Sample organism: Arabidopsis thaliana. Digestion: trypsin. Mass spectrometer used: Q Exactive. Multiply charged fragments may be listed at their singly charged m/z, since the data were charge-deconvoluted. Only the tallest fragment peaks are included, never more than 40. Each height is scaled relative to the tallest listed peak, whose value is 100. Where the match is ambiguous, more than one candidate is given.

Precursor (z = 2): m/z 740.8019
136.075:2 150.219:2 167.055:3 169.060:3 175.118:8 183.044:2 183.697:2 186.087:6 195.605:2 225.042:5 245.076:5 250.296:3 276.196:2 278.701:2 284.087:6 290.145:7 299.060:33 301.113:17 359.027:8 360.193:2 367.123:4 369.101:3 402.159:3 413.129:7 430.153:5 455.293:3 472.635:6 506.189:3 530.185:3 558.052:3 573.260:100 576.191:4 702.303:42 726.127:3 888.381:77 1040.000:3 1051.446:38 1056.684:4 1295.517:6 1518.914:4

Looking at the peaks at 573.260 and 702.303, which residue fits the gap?
The separation is 129.043, consistent with glutamate (E) at residue mass 129.043.

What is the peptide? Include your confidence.
ANDEYWEPGEDR
Posterior probability: 99%
Close rivals: none in contention

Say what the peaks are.
175.12: y1
290.15: y2
573.26: y5
702.30: y6
888.38: y7
1051.45: y8
1295.52: y10
186.09: b2
301.11: b3
430.15: b4
402.16: y3-17
169.06: b2-17
284.09: b3-17
413.13: b4-17
576.19: b5-17
245.08: internal-DE
136.08: imm. Y

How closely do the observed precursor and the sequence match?
From the calculated m/z, 740.8024, an error of -0.7 ppm follows.